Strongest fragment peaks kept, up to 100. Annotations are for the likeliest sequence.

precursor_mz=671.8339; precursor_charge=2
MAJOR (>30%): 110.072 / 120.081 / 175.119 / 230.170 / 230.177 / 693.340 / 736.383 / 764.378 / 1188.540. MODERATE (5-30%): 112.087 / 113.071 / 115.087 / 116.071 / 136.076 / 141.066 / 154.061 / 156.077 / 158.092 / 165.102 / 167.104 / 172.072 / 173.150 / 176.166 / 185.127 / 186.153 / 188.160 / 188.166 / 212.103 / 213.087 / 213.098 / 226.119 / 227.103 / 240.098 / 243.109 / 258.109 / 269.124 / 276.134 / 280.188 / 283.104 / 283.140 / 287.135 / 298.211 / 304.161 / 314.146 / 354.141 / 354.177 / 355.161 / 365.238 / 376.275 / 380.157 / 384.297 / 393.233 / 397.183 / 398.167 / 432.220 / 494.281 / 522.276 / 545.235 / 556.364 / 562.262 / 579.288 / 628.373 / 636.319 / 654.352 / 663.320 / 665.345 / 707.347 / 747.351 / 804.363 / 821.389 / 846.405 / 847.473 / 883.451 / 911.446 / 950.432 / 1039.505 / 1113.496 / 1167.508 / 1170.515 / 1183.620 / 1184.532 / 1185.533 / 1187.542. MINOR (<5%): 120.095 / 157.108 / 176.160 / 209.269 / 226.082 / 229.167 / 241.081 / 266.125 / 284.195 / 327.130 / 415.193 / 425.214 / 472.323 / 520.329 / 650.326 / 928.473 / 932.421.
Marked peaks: 112.09 R-NH3 immonium; 120.08 F immonium; 136.08 Y immonium; 157.11 y(1)-H2O; 158.09 y(1)-NH3; 175.12 y(1); 230.17 cleaved tag; 243.11 NGA internal; 276.13 GAF internal; 287.14 y(2)-NH3; 304.16 y(2); 354.18 y(6)^2+; 365.24 a(1); 393.23 b(1); 415.19 y(3)-NH3; 432.22 y(3); 494.28 a(2); 522.28 b(2); 562.26 y(4)-NH3; 579.29 y(4); 636.32 b(3); 650.33 y(5); 663.32 precursor-NH3^2+; 665.35 a(4); 693.34 b(4); 707.35 y(6); 736.38 a(5); 747.35 b(5)-NH3; 764.38 b(5); 804.36 y(7)-NH3; 821.39 y(7); 883.45 a(6); 911.45 b(6); 932.42 y(8)-H2O; 950.43 y(8); 1039.51 b(7)
Top candidate: [+229.1629]-YENGAFQER
ID confidence: 99%
Elemental formula: C56[13C]4H88N15[15N]O19; Calculated mass: 1341.6516 Da; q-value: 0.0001; Protein match: Thymidylate kinase (DTYMK, P23919); Protein's organism: Homo sapiens; Neutral mass: 1341.653 Da; Residues whose order the peaks leave open: none

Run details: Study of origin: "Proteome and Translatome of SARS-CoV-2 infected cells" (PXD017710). The sample was obtained from Homo sapiens. Recorded for this sample: run type: fraction series; material: cells; fraction: 1. Protease: trypsin. Fragmentation by HCD; spectra measured on Q Exactive HF.